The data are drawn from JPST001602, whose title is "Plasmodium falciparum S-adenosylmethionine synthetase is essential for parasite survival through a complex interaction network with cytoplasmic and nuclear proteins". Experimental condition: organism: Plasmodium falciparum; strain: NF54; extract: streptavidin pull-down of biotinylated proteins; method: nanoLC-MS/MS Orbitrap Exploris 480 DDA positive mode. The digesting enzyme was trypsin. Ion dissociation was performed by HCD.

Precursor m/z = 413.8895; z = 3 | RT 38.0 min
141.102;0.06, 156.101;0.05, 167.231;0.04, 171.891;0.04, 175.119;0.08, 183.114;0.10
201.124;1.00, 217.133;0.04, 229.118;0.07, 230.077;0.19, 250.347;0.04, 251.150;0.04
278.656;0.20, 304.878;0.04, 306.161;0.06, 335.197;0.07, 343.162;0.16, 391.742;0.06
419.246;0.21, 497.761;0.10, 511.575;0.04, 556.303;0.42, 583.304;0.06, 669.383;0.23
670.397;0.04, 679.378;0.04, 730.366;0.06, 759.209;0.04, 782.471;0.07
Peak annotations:
ion	m/z
y_1	175.119
y_2	306.161
y_3	419.246
y_4	556.303
y_4^2	278.656
y_5	669.383
y_5^2	335.197
y_6	782.471
y_6^2	391.742
b_2	229.118
b_3	343.162
y_8-NH3^2	497.761
a_2	201.124
internal ND	230.077
internal IH	251.150
Possible peptides:
- DLNDLIHLMR	0.99
Chemical formula: C53H90N16O16S
Monoisotopic mass: 1238.6441 Da
Cleavages seen: 8 of 9
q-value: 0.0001